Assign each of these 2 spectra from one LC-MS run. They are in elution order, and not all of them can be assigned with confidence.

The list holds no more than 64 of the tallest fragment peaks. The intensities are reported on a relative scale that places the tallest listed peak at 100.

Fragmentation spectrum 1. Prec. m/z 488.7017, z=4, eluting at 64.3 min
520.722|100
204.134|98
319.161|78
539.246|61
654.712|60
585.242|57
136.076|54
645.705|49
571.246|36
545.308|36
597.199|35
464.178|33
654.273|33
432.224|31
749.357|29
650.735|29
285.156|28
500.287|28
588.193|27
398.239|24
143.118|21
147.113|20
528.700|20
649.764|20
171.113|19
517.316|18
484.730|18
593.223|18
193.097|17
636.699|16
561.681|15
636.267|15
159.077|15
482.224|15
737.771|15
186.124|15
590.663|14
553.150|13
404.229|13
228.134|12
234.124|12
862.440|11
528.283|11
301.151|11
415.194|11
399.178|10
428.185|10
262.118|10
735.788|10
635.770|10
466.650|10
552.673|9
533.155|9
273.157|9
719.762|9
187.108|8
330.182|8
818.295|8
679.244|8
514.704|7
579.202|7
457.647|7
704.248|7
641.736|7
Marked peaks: imm. Y (136.08) | a2 (143.12) | y1 (147.11) | b2 (171.11) | y2-H2O (186.12) | y2-NH3 (187.11) | y2 (204.13) | int(LN) (228.13) | int(NF-CO) (234.12) | int(NF) (262.12) | int(GLN) (285.16) | y3-H2O (301.15) | y3 (319.16) | b4 (398.24) | int(GLNF) (432.22) | y4 (482.22) | a5 (517.32) | b5-NH3 (528.28) | y5 (539.25) | b5 (545.31) | y10-H2O(2+) (552.67) | y10(2+) (561.68) | y11-H2O(2+) (588.19) | y11(2+) (597.20) | y6-H2O (636.27) | y12-H2O(2+) (645.71) | y6 (654.27) | y12(2+) (654.71) | y13(2+) (704.25)
Assignment: IGLNFVDAGDEEDGYDGK plus a calcium ion in place of two protons (+37.947 Da), site not determined
P(correct): 90%

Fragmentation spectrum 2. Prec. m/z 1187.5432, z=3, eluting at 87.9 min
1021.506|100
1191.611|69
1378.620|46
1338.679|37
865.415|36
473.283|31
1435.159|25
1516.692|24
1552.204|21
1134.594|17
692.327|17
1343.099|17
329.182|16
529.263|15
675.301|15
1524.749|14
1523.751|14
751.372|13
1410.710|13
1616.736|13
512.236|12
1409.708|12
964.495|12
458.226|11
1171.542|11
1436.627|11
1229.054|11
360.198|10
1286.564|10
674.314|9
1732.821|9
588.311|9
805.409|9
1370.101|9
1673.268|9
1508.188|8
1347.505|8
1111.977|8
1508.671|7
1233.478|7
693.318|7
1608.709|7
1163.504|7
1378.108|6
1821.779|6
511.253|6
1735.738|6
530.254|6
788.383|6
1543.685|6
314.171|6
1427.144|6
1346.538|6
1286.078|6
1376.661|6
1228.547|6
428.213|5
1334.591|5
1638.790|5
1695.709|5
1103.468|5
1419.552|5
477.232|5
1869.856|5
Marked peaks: int(LEA) (314.17) | b3 (329.18) | y4 (360.20) | int(NLEA) (428.21) | b4 (458.23) | y5 (473.28) | int(LEAY) (477.23) | y10(2+) (511.25) | b5-NH3 (512.24) | b5 (529.26) | y6 (588.31) | b6-H2O (674.31) | b6-NH3 (675.30) | b6 (692.33) | y7 (751.37) | b7-NH3 (788.38) | b7 (805.41) | y8 (865.42) | y9 (964.50) | y10 (1021.51) | b20-NH3(2+) (1103.47) | b20(2+) (1111.98) | y11 (1134.59) | y22(2+) (1171.54) | y12 (1191.61) | y23(2+) (1229.05) | y24(2+) (1286.08) | y25-NH3(2+) (1334.59) | y13 (1338.68) | y25(2+) (1343.10) | y26-NH3(2+) (1370.10) | y26(2+) (1378.62) | y14 (1409.71) | y14 M+1 (1410.71) | y27(2+) (1435.16) | y28-NH3(2+) (1508.19) | y28(2+) (1516.69) | y15 (1523.75) | y15 M+1 (1524.75) | y29-NH3(2+) (1543.69) | y29(2+) (1552.20) | y30(2+) (1616.74) | y16 (1638.79) | y31(2+) (1673.27) | b16 (1821.78)
Assignment: TNLEAYIANNDRDSN[Deamidated]ETDNAFGIGVNYDLGGAR
P(correct): 80%
Other contenders: TNLEAYIANN[Deamidated]DRDSNETDNAFGIGVNYDLGGAR [5%]; TNLEAYIANNDRDSNETDN[Deamidated]AFGIGVNYDLGGAR [5%]

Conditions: Taxon: Paracoccus denitrificans SD1. The protease here was trypsin. The instrument was Orbitrap Exploris 480, and the fragmentation method was HCD.